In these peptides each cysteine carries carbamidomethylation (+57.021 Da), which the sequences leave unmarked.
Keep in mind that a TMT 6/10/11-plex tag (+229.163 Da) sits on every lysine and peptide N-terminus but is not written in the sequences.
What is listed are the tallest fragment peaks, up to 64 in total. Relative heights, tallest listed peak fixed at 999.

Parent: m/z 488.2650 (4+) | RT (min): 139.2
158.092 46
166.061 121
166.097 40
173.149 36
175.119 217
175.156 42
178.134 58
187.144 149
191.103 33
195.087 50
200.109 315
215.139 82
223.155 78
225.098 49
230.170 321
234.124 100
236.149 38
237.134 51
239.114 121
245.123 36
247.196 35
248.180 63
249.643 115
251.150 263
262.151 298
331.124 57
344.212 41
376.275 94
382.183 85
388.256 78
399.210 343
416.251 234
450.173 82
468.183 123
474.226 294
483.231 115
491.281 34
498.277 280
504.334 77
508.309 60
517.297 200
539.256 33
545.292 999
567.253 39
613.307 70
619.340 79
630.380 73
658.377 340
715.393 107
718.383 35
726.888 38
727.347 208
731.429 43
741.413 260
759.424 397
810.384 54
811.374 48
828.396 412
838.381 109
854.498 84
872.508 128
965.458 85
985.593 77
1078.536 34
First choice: WELTILHTNDVHSR [99%]
Mods: only the fixed ones
Molecular formula: C84[13C]4H137N24[15N]O25
Precursor mass error: -0.7 ppm
Bond coverage: 13 of 13
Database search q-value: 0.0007
Order not shown by the fragments: none
Peak labels: 158.092 y1-17, 175.119 y1, 187.144 internal LT-28, 191.103 y3-18^2, 200.109 y3^2, 215.139 internal LT, 223.155 internal LH-28, 225.098 internal HS, 230.170 cleaved tag, 237.134 internal VH, 239.114 internal HT, 245.123 y2-17, 249.643 y4^2, 251.150 internal LH, 262.151 y2, 331.124 internal TND, 382.183 y3-17, 388.256 a1, 399.210 y3, 416.251 b1, 468.183 internal HTND, 474.226 y8-18^2, 483.231 y8^2, 498.277 y4, 517.297 a2, 545.292 b2, 613.307 y5, 630.380 a3, 658.377 b3, 726.888 b10^2, 727.347 y6, 731.429 a4, 741.413 b4-18, 759.424 b4, 810.384 y7-18, 811.374 y7-17, 828.396 y7, 854.498 b5-18, 872.508 b5, 965.458 y8, 985.593 b6, 1078.536 y9

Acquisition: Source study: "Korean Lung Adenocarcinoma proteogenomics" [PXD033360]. This sample is of Homo sapiens origin. The sample: material: lung tissue; clinical group: never-smoker lung adenocarcinoma without EGFR or ALK alteration; extract: tryptic peptides, high-pH reversed-phase fraction, global proteome; fraction: 7. The sample was digested using trypsin. Precursors were fragmented using HCD; instrument: Q Exactive.